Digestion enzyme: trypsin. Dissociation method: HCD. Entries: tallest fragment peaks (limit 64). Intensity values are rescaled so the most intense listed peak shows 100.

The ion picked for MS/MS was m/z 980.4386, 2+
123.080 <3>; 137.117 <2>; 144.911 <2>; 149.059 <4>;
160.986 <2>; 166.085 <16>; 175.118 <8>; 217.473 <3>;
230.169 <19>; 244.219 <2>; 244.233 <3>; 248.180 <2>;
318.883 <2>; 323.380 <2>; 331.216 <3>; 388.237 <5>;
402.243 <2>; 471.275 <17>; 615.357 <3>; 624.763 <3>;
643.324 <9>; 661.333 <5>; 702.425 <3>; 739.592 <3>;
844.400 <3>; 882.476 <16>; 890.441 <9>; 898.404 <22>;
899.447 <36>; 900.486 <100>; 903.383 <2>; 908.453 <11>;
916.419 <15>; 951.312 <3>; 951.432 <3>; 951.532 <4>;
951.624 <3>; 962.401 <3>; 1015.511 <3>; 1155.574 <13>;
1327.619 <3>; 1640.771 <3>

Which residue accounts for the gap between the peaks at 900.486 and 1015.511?
Measured gap 115.025 versus residue mass 115.027: a match to aspartate (D).

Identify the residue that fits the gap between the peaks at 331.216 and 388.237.
Here the gap is 57.021, a match for glycine (G) with its residue mass of 57.021.

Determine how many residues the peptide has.
18 residues.

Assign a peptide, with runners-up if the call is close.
{"[TMT6plex]-TGT[Phospho]GDGM[Oxidation]DPSTGGVGIGR": "firm, 99%"}

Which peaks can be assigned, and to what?
y1 (175.12) | whole tag (230.17) | b1 (331.22) | b2 (388.24) | y4 (402.24) | b3-H3PO4 (471.28) | y7 (615.36) | b5-H3PO4 (643.32) | y10-H2O (882.48) | y10 (900.49) | b8-H3PO4 (962.40) | y11 (1015.51) | y13-CH4SO (1155.57) | y15-CH4SO (1327.62)

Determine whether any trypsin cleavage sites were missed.
Zero missed sites.

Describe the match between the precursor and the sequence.
Theory gives m/z 980.4377; the error is then +1.0 ppm.

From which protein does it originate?
Ion transport domain-containing protein (CHLRE_07g330400v5, A0A2K3DJW6), residues 637 to 654.

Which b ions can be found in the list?
b1 and b2.